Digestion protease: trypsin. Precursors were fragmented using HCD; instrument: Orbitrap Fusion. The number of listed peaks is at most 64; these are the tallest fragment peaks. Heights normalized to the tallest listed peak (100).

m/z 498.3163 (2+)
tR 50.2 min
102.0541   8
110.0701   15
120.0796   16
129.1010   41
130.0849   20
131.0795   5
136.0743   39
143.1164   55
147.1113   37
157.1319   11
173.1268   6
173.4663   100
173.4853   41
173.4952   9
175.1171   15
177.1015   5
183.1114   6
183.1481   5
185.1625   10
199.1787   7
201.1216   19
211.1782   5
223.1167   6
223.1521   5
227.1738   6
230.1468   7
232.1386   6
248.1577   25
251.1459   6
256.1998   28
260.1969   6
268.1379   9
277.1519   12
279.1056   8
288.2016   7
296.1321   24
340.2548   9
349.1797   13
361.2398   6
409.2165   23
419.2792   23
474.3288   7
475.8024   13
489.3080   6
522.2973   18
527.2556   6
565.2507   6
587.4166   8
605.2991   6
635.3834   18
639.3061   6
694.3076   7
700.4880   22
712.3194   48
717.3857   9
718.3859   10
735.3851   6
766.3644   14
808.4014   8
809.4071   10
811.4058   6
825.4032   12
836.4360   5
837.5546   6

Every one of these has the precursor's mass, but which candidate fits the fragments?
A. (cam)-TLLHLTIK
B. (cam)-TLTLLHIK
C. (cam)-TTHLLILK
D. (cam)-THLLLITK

D. The b and y ion matches total 8 for A, 4 for B, 4 for C and 12 for D.

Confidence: probable
Assigned peaks: y(1)-18 = 129.1010; y(1) = 147.1113; y(2) = 248.1577; b(2) = 296.1321; y(7)^2 = 419.2792; b(3) = 409.2165; y(6) = 700.4880; y(1)-17 = 130.0849; b(4) = 522.2973; b(5) = 635.3834; imm. H = 110.0701; internal LLL = 340.2548; a(2) = 268.1379; y(5) = 587.4166; y(4) = 474.3288; y(2)-18 = 230.1468; y(3) = 361.2398; y(7) = 837.5546; precursor-18^2 = 489.3080; a(1) = 131.0795